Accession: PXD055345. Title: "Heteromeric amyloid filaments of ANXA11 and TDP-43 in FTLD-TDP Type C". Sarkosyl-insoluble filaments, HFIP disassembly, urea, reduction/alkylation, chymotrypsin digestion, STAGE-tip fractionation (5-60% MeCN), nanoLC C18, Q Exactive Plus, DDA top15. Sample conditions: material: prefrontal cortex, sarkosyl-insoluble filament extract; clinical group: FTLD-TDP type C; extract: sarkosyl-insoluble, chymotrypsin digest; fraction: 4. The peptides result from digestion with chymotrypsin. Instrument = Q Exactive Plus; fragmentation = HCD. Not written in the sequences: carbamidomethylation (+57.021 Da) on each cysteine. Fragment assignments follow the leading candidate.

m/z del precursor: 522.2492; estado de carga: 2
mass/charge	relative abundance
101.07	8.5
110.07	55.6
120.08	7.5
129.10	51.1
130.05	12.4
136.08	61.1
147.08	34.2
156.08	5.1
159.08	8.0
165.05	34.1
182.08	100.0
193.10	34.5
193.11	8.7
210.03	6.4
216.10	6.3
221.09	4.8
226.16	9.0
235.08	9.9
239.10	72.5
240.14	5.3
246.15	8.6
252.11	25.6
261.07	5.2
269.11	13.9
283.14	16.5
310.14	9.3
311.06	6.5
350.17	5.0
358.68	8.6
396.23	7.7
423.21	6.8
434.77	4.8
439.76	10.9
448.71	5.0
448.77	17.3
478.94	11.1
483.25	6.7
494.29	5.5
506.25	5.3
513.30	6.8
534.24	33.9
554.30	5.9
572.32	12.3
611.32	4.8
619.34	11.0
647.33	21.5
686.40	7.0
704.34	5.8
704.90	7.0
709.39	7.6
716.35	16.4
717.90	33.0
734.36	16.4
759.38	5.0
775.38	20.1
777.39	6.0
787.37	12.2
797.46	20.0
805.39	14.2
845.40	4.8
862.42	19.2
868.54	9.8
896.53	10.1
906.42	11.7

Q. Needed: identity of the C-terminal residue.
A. Tyrosine, i.e. Y.

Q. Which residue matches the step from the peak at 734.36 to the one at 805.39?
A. Spacing 71.03 -> alanine (A), residue mass 71.04.

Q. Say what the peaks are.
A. [(182.08, "y1"), (239.10, "y2"), (136.08, "Y immonium"), (110.07, "H immonium"), (534.24, "b5"), (252.11, "b2"), (647.33, "b6"), (862.42, "b9"), (283.14, "PGQ internal"), (734.36, "b7"), (716.35, "b7-H2O"), (805.39, "b8"), (235.08, "b2-NH3"), (310.14, "y3"), (358.68, "b7-H2O^2+"), (101.07, "Q immonium"), (159.08, "SA internal"), (396.23, "PGQI internal"), (483.25, "PGQIS internal"), (216.10, "SAG internal"), (777.39, "a8"), (506.25, "a5"), (845.40, "b9-NH3"), (221.09, "y2-H2O")]

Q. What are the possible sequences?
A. NHPGQISAGY
Estimated confidence: high, 99%

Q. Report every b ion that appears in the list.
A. b2, b5, b6, b7, b8 and b9.

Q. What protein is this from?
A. Elongation factor 1-alpha 1 (EEF1A1, P68104), residues 348 to 357; number of other genes with the same peptide: 2.

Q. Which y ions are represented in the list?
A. y1, y2 and y3.